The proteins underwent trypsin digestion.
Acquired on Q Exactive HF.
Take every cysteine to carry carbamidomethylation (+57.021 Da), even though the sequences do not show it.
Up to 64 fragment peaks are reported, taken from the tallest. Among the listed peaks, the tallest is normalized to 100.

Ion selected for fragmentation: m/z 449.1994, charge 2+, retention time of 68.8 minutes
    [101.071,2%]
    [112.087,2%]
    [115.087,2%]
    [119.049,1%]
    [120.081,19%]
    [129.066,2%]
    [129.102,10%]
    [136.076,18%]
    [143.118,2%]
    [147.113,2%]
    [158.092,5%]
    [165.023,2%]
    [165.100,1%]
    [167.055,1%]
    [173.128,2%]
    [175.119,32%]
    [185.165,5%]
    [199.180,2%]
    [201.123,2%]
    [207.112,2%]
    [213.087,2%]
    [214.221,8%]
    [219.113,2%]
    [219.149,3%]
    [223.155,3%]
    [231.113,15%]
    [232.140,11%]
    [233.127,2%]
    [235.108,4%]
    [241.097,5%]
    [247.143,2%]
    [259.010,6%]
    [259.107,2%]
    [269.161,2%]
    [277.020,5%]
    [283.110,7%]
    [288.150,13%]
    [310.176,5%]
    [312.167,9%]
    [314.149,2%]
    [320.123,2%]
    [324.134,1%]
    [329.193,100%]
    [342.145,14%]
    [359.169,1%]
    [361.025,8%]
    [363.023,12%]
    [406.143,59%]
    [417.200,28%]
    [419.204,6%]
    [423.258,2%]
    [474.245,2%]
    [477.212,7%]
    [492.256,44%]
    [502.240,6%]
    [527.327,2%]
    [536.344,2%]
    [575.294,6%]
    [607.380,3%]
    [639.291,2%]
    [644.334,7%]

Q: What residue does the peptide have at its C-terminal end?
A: Arginine, R.

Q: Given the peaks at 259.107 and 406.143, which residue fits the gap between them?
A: gap=147.036; residue=methionine (M) with oxidation; residue mass=147.035

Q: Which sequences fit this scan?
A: (pyro)-QFM(ox)YPGR
Chance of being right: 99%

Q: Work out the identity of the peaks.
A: y3 = 329.19; b3 = 406.14; y4 = 492.26; y1 = 175.12; p-CH4SO++ = 417.20; immonium F = 120.08; immonium Y = 136.08; a2 = 231.11; b3-CH4SO = 342.15; y2 = 232.14; y3-NH3 = 312.17; y5-CH4SO = 575.29; b2-H2O = 241.10; y1-NH3 = 158.09; b2 = 259.11; immonium Q = 101.07; immonium R-NH3 = 112.09; y4-H2O = 474.25; y5 = 639.29